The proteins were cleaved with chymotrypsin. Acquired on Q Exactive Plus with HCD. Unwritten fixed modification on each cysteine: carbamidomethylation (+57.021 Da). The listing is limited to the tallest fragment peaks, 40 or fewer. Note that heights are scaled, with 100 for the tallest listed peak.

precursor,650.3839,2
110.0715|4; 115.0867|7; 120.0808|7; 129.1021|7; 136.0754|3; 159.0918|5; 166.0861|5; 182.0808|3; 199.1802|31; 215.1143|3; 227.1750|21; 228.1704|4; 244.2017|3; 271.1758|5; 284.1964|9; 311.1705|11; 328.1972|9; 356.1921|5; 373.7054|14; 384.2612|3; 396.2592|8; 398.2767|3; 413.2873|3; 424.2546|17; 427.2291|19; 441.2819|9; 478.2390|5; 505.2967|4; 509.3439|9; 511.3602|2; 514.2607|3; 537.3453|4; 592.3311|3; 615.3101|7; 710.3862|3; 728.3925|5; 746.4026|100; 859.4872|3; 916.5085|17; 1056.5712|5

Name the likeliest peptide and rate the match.
ILR(+0.98)GLPGSGKSTL
Estimated probability: 0.90

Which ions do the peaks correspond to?
199.1802	a2
215.1143	int R(+0.98)G
227.1750	b2
271.1758	int LR(+0.98)
328.1972	int LR(+0.98)G
373.7054	y8(2+)
384.2612	b3
413.2873	a4
424.2546	b4-NH3
427.2291	int PGSGK
441.2819	b4
505.2967	y5
514.2607	int PGSGKS
592.3311	y6
728.3925	y8-H2O
746.4026	y8
859.4872	y9
916.5085	y10
1056.5712	y11-NH3

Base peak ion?
The signal at m/z 746.4026 corresponds to y8, namely the last 8 residues (PGSGKSTL), charge 1+.

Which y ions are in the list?
y5, y6, y8, y9 and y10.

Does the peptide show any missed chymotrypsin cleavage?
The missed-cleavage count is 1, with no cut after L2.

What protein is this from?
2',3'-cyclic-nucleotide 3'-phosphodiesterase (CNP, P09543), residues 54 to 66.